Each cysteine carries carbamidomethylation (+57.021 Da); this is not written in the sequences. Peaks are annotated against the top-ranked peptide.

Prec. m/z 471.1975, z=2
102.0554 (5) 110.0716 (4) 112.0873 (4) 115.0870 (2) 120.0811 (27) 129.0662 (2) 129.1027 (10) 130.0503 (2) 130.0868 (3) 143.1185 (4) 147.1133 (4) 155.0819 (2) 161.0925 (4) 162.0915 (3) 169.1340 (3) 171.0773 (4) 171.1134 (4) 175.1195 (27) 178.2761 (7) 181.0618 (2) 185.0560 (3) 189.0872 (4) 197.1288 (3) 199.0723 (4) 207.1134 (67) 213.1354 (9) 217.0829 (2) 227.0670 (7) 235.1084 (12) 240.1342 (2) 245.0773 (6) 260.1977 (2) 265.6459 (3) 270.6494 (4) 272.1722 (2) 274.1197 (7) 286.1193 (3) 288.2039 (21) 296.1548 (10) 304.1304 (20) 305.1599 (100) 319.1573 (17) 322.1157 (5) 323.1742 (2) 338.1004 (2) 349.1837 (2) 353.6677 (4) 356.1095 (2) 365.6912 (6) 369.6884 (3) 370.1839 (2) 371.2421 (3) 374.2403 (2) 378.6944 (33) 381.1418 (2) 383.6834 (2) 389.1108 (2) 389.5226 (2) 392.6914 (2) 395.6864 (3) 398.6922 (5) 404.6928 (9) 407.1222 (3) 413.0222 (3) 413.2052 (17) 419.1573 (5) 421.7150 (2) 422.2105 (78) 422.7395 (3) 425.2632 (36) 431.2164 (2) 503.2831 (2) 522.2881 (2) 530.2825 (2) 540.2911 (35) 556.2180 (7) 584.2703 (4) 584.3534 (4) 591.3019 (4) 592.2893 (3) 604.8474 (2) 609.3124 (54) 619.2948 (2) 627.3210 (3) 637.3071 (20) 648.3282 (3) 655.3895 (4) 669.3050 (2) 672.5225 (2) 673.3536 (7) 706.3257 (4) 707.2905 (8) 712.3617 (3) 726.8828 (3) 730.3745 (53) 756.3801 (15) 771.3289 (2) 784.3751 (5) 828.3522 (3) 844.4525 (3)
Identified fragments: 147.1133 y1 +K | 707.2905 y5 | 235.1084 b2 +SF | 129.1027 y1-H2O | 130.0868 y1-NH3 | 609.3124 y5-H3PO4 | 305.1599 y5-H3PO4²⁺ | 756.3801 y6-H3PO4 | 378.6944 y6-H3PO4²⁺ | 419.1573 y6-NH3²⁺ | 207.1134 a2 | 422.2105 prec-H3PO4²⁺ | 110.0716 imm(H) | 120.0811 imm(F)
Leading candidate: SFHS(ph)QQK
Estimated confidence: 60%
Close rivals: SFS(ph)HQQK (confidence 35%)
The order of two neighbouring residues is in doubt.
Measured neutral mass: 940.380 Da

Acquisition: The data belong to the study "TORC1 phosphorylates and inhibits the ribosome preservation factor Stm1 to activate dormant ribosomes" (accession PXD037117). The study covers Saccharomyces cerevisiae and Homo sapiens. Sample details: extract: phosphopeptides (Fe(III)-IMAC enrichment). Instrument | Orbitrap Fusion Lumos.